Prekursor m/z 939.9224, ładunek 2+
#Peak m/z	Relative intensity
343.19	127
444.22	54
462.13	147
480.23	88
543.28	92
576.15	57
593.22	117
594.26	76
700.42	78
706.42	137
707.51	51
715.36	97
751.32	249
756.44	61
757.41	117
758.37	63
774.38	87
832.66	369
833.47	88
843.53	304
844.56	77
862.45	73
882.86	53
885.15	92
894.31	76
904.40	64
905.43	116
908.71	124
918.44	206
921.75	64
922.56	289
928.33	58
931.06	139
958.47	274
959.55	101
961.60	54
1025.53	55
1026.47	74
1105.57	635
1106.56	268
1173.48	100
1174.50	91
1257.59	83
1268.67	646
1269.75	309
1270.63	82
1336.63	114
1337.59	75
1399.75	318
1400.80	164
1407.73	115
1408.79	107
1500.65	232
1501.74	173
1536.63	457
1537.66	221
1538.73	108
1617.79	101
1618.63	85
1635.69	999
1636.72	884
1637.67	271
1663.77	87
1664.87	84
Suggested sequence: [+57.0215]-GTYTMYFDHYAEVPK
Confidence: medium
Measured neutral mass: 1877.830 Da
Explained peaks: 343.19 is y3, 543.28 is y5, 706.42 is y6, 843.53 is y7, 958.47 is y8, 1105.57 is y9, 1268.67 is y10, 1399.75 is y11, 700.42 is y11++, 1500.65 is y12, 1663.77 is y13, 832.66 is y13++, 882.86 is y14++, 480.23 is b4, 774.38 is b6, 1173.48 is b9, 1336.63 is b10, 1407.73 is b11, 1536.63 is b12, 1635.69 is b13, 462.13 is b4-H2O, 593.22 is b5-H2O, 756.44 is b6-H2O, 904.40 is b7-NH3, 1617.79 is b13-H2O, 931.06 is prec-H2O++, 707.51 is y6 M+1, 844.56 is y7 M+1, 959.55 is y8 M+1, 1106.56 is y9 M+1, 1174.50 is b9 M+1, 1269.75 is y10 M+1, 1337.59 is b10 M+1, 1400.80 is y11 M+1, 1408.79 is b11 M+1, 1501.74 is y12 M+1, 1537.66 is b12 M+1, 1618.63 is b13-H2O M+1, 1636.72 is b13 M+1, 1664.87 is y13 M+1

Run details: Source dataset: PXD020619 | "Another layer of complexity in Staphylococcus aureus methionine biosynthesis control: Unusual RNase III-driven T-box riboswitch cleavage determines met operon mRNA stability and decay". The sample is from Staphylococcus aureus subsp. aureus str. Newman. Sample details: strain: Newman; material: cells; medium: chemically defined medium without methionine; treatment: methionine addition after methionine deprivation; dose: 10 mM methionine; time: 60 min after methionine addition; method: Orbitrap Elite, label-free. enzyme=trypsin. The data were collected using CID fragmentation. Fragment tolerance: 0.5 m/z.